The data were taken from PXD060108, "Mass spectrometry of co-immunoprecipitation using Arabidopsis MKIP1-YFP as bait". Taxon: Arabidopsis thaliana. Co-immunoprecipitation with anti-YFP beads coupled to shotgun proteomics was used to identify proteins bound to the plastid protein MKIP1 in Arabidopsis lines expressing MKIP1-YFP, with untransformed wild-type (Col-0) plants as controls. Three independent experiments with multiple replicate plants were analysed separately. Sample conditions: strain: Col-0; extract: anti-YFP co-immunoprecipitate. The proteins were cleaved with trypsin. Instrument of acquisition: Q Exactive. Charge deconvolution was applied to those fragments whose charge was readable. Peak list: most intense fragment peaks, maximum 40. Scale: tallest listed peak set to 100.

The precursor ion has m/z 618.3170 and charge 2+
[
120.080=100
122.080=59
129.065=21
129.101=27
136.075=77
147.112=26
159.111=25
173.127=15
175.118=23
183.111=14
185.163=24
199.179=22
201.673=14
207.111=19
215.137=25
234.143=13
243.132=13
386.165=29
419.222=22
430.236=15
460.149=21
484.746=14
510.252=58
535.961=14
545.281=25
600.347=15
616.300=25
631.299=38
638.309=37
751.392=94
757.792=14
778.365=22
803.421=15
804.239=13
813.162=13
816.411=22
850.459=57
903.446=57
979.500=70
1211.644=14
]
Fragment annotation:
immonium F 120.080
b2+ 129.065
y1-H2O+ 129.101
y1+ 147.112
b4+ 386.165
y4+ 510.252
y9-H2O++ 545.281
y5+ 638.309
y6+ 751.392
y7+ 850.459
y8+ 979.500
Likeliest peptide: GAQEVIQSFEK
Est. probability: 99%
Mass error: +0.1 ppm
Precursor neutral mass: 1234.619 Da